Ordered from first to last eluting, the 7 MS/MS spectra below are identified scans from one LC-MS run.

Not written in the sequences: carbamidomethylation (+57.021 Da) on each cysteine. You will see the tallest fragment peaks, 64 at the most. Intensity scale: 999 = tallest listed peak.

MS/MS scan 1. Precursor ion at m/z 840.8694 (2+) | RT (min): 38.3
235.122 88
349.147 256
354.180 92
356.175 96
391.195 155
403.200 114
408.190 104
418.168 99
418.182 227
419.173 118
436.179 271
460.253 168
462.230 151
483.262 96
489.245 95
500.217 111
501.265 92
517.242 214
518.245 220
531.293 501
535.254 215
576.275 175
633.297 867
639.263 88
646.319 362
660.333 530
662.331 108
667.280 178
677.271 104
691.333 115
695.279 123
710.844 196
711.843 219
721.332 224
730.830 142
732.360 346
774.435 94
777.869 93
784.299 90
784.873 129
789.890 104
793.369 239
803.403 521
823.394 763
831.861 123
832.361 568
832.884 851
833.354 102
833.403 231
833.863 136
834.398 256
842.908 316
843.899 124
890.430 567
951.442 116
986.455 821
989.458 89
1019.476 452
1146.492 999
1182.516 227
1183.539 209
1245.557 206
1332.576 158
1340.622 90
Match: YGQSVCYYEAGVER, probability 99%
Assigned peaks: y4+ at 460.253, y5+ at 531.293, y6+ at 660.333, y7+ at 823.394, y8+ at 986.455, y9+ at 1146.492, y10+ at 1245.557, y11+ at 1332.576, y12++ at 730.830, b3+ at 349.147, b4+ at 436.179, b5+ at 535.254, b6+ at 695.279, y7-H2O++ at 403.200, b4-H2O+ at 418.168, b5-H2O+ at 517.242, b6-H2O+ at 677.271, a4+ at 408.190, prec-H2O++ at 831.861, prec-NH3++ at 832.361

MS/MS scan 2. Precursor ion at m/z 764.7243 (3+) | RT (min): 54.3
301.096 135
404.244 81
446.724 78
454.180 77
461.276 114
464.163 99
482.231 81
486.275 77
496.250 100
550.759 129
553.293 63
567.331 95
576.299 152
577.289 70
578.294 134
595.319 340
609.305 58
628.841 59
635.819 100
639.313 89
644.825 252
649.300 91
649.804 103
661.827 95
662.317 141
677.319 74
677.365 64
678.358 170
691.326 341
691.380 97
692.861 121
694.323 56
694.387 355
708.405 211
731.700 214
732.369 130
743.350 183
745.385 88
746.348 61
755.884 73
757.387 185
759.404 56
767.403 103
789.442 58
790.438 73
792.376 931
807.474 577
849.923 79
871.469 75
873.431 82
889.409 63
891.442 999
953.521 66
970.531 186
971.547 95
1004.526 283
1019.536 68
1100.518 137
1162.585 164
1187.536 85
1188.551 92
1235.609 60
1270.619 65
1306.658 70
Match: VPNNGLVIYCGTIVTDDGKEK, probability 98%
Assigned peaks: y3+ at 404.244, y4+ at 461.276, y5+ at 576.299, y6+ at 691.326, y7+ at 792.376, y8+ at 891.442, y9+ at 1004.526, y10++ at 553.293, y11+ at 1162.585, y12++ at 661.827, y13++ at 743.350, y20+++ at 731.700, b5+ at 482.231, b6+ at 595.319, b7+ at 694.387, b8+ at 807.474, b9+ at 970.531, y8-H2O+ at 873.431, b6-NH3+ at 578.294, b7-NH3+ at 677.365, b8-NH3+ at 790.438, b9-NH3+ at 953.521, b12-H2O+ at 1270.619, internal PNNGL at 496.250

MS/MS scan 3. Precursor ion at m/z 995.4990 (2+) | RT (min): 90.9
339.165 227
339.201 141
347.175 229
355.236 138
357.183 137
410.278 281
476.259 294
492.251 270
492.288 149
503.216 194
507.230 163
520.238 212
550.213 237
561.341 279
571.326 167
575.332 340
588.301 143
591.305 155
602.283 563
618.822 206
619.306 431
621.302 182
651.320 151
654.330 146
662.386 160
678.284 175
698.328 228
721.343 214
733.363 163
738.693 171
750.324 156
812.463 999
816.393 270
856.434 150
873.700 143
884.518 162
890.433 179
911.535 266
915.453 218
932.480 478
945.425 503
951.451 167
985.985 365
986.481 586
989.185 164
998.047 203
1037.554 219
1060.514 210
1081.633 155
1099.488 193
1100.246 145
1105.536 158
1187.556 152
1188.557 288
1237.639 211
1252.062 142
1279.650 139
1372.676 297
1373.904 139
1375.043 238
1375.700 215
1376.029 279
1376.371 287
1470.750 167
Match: QIDYVLAELEYYDSIR, probability 90%
Assigned peaks: y6+ at 816.393, y7+ at 945.425, y9+ at 1187.556, y12+ at 1470.750, b3+ at 357.183, b4+ at 520.238, b5+ at 619.306, b8+ at 932.480, b3-H2O+ at 339.165, b4-NH3+ at 503.216, b5-NH3+ at 602.283, b8-NH3+ at 915.453, prec-H2O++ at 986.481

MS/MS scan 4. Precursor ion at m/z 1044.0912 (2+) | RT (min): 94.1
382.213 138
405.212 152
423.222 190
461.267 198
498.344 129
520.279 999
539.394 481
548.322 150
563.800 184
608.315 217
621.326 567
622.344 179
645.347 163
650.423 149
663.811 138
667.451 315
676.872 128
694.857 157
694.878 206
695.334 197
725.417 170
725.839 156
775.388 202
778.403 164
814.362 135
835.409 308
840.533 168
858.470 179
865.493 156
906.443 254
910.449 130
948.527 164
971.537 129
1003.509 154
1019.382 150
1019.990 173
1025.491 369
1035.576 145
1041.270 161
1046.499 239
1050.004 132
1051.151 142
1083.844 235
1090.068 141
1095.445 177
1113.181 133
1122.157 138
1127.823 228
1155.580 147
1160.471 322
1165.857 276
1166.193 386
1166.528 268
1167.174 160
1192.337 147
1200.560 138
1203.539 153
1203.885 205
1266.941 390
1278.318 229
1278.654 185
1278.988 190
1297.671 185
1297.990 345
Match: KLALLQEIDDLTLTPFEK, probability 90%
Assigned peaks: y3+ at 423.222, y4+ at 520.279, y5+ at 621.326, y8+ at 948.527, b5+ at 539.394, b6+ at 667.451, y3-H2O+ at 405.212, y17-NH3++ at 971.537, b6-NH3+ at 650.423, b13-NH3++ at 725.417, prec-NH3++ at 1035.576

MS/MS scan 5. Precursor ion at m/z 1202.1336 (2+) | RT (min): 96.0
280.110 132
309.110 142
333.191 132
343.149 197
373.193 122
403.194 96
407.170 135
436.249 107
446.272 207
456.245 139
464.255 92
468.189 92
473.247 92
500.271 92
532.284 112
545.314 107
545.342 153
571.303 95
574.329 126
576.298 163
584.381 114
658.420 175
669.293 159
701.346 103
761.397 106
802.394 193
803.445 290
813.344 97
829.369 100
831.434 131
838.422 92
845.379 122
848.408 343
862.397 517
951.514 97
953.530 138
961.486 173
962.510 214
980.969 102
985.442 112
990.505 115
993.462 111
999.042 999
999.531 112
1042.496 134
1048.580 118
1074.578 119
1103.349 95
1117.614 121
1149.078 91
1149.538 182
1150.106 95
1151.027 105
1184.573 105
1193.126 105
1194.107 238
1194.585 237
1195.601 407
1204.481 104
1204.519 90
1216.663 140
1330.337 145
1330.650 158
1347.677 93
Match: CFVPNMIGGASQADIAILVISAR, probability 90%
Assigned peaks: y3+ at 333.191, y4+ at 446.272, y5+ at 545.342, y6+ at 658.420, y20++ at 999.042, y21++ at 1048.580, b3+ at 407.170, b7+ at 862.397, b7-NH3+ at 845.379, a2+ at 280.110, prec-H2O++ at 1193.126

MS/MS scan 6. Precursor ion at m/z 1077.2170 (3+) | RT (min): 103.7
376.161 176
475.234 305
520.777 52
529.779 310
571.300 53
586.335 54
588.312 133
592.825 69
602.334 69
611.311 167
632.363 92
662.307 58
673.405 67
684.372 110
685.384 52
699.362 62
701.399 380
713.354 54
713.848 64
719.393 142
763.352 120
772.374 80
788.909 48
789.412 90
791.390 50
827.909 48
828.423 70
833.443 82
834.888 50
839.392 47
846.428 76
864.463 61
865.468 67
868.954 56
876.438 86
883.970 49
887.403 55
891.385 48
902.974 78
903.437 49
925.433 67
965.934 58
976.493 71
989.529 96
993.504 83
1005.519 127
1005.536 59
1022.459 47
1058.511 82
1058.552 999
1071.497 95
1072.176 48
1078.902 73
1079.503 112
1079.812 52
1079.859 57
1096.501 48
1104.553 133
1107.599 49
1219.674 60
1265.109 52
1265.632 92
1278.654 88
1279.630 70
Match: NNFVLIYELLDEILDFGYPQNSDTGVLK, probability 99%
Assigned peaks: y6+ at 632.363, y7+ at 719.393, y8+ at 833.443, y10+ at 1058.552, y10++ at 529.779, y11++ at 611.311, y13++ at 713.354, y22++ at 1265.109, b3+ at 376.161, b4+ at 475.234, b5+ at 588.312, b6+ at 701.399, b7+ at 864.463, b8+ at 993.504, b10+ at 1219.674, y10-H2O++ at 520.777, b6-NH3+ at 684.372, b8-NH3+ at 976.493, a6+ at 673.405, b7+ iso1 at 865.468

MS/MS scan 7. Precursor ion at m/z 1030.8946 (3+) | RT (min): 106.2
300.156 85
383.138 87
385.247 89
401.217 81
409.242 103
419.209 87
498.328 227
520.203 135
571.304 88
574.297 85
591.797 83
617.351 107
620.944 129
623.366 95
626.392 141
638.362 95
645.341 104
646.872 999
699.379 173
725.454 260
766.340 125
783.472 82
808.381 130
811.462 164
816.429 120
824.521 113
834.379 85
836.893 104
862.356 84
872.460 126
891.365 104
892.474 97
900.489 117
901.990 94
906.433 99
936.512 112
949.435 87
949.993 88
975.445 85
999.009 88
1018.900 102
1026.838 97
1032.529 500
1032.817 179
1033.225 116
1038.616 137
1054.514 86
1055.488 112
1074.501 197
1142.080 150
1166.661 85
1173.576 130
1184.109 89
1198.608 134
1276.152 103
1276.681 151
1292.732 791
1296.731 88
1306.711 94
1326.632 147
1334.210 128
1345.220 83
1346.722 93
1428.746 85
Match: VVSVIGAVVDVQFDEQLPPILNALQVDGR, probability 90%
Assigned peaks: y5+ at 574.297, y8+ at 872.460, y12+ at 1292.732, y12++ at 646.872, b4+ at 385.247, b5+ at 498.328, b7+ at 626.392, b8+ at 725.454, b9+ at 824.521, b11+ at 1038.616, b12+ at 1166.661, b14+ at 1428.746, y12-NH3++ at 638.362, y25-NH3++ at 1345.220, b13-NH3+ at 1296.731, internal QFDE at 520.203

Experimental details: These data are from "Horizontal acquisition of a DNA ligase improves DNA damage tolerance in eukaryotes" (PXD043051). The material is from Adineta vaga. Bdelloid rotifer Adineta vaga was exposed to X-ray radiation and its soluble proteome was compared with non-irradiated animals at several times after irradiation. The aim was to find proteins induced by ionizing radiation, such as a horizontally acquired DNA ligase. The sample: material: whole animal soluble protein extract. The digesting enzyme was trypsin. Spectrometer: timsTOF Pro.